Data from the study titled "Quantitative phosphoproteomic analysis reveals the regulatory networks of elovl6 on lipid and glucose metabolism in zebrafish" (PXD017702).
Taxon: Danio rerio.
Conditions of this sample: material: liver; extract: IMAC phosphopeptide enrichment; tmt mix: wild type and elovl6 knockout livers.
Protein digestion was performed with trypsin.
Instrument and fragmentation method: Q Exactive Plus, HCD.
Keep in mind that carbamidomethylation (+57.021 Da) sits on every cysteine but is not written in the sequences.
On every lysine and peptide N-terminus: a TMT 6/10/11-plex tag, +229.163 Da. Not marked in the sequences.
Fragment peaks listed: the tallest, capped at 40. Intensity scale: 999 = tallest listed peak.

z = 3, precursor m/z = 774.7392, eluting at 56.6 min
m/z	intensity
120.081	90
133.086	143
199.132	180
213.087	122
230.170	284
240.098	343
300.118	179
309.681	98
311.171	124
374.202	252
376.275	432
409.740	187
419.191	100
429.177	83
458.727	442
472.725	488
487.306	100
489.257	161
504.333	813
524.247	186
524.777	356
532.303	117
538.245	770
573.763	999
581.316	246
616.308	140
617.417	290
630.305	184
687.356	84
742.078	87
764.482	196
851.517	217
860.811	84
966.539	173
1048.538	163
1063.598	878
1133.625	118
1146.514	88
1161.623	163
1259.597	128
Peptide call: RYS[+79.9663]EVMALPDSFIQK
Match confidence: almost certain
Also possible: none found
Modified residues: phosphorylation on S3
Formula: C96[13C]8H167N22[15N]2O31PS
Precursor mass error: +2.6 ppm
Explained intensity: 79%
Protein match: Pyruvate kinase (pklr, Q7SXK3)
Residues: 7-21
Peaks accounted for: 120.081 imm F, 213.087 int. PD, 230.170 whole tag, 300.118 int. PDS, 309.681 b3-98^2, 374.202 b4-98^2, 376.275 y1, 472.725 b5^2, 487.306 y2-17, 489.257 b6-98^2, 504.333 y2, 524.777 b7-98^2, 532.303 y7^2, 538.245 b6^2, 573.763 b7^2, 581.316 b8-98^2, 617.417 y3, 630.305 b8^2, 687.356 b10-98^2, 742.078 precursor-98^3, 764.482 y4, 851.517 y5, 966.539 y6, 1048.538 b7-98, 1063.598 y7, 1146.514 b7, 1161.623 b8-98, 1259.597 b8